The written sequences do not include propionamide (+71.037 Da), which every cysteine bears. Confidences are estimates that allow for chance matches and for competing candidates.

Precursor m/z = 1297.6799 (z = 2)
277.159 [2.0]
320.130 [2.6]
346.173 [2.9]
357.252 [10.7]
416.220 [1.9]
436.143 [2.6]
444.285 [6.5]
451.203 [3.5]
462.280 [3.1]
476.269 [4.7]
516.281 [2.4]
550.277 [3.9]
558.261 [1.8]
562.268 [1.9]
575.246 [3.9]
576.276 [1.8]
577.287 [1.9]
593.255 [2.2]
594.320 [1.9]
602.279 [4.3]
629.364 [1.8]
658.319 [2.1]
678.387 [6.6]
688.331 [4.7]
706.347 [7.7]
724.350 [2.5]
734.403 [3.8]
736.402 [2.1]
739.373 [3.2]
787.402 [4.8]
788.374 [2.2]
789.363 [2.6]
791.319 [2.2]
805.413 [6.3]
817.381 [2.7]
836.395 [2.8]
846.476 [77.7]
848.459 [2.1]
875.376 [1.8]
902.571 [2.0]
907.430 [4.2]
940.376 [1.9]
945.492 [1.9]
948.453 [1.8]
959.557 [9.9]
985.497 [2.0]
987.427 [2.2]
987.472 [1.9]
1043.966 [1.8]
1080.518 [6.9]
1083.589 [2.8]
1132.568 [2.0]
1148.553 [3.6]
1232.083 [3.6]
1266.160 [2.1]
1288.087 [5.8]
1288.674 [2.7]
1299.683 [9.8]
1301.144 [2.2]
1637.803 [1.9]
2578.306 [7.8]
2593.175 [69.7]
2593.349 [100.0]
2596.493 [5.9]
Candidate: ESVNYLVSQQNM(ox)LLIPASFSPLK
Certainty: probable
Alternatives: nothing close
Modifications: oxidation on M12
Elemental formula: C117H188N28O36S
Calculated monoisotopic mass: 2593.3462 Da
Explained intensity: 32%
Taxon: Homo sapiens
Precursor neutral mass: 2593.345 Da
Stretches of unproven order: E1-Y5, S8-Q10, N11-L14, P16-A17, S18-F19, P21-K23
Annotated peaks:
277.159 [2.0] "none"
320.130 [2.6] "none"
346.173 [2.9] "none"
357.252 [10.7] "y3"
416.220 [1.9] "none"
436.143 [2.6] "none"
444.285 [6.5] "y4"
451.203 [3.5] "none"
462.280 [3.1] "none"
476.269 [4.7] "none"
516.281 [2.4] "none"
550.277 [3.9] "none"
558.261 [1.8] "none"
562.268 [1.9] "none"
575.246 [3.9] "b5-H2O"
576.276 [1.8] "none"
577.287 [1.9] "none"
593.255 [2.2] "b5"
594.320 [1.9] "none"
602.279 [4.3] "none"
629.364 [1.8] "none"
658.319 [2.1] "none"
678.387 [6.6] "y6"
688.331 [4.7] "b6-H2O"
706.347 [7.7] "b6"
724.350 [2.5] "none"
734.403 [3.8] "none"
736.402 [2.1] "none"
739.373 [3.2] "none"
787.402 [4.8] "b7-H2O"
788.374 [2.2] "none"
789.363 [2.6] "none"
791.319 [2.2] "none"
805.413 [6.3] "b7"
817.381 [2.7] "none"
836.395 [2.8] "none"
846.476 [77.7] "y8"
848.459 [2.1] "none"
875.376 [1.8] "none"
902.571 [2.0] "none"
907.430 [4.2] "none"
940.376 [1.9] "none"
945.492 [1.9] "none"
948.453 [1.8] "none"
959.557 [9.9] "y9"
985.497 [2.0] "none"
987.427 [2.2] "none"
987.472 [1.9] "none"
1043.966 [1.8] "none"
1080.518 [6.9] "none"
1083.589 [2.8] "none"
1132.568 [2.0] "none"
1148.553 [3.6] "b10"
1232.083 [3.6] "none"
1266.160 [2.1] "none"
1288.087 [5.8] "none"
1288.674 [2.7] "prec-H2O++"
1299.683 [9.8] "none"
1301.144 [2.2] "none"
1637.803 [1.9] "none"
2578.306 [7.8] "none"
2593.175 [69.7] "none"
2593.349 [100.0] "none"
2596.493 [5.9] "none"

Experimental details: Organism(s): Homo sapiens. Cortex homogenised, sarkosyl-insoluble fraction isolated by ultracentrifugation, FASP trypsin digestion with acrylamide alkylation, C18 desalting; nanoElute C18 90 min gradient on timsTOF Pro in DDA-PASEF mode. Sample details: material: cerebral cortex; clinical group: Alzheimer disease; extract: sarkosyl-insoluble fraction. The protease used was trypsin. Source instrument: timsTOF Pro.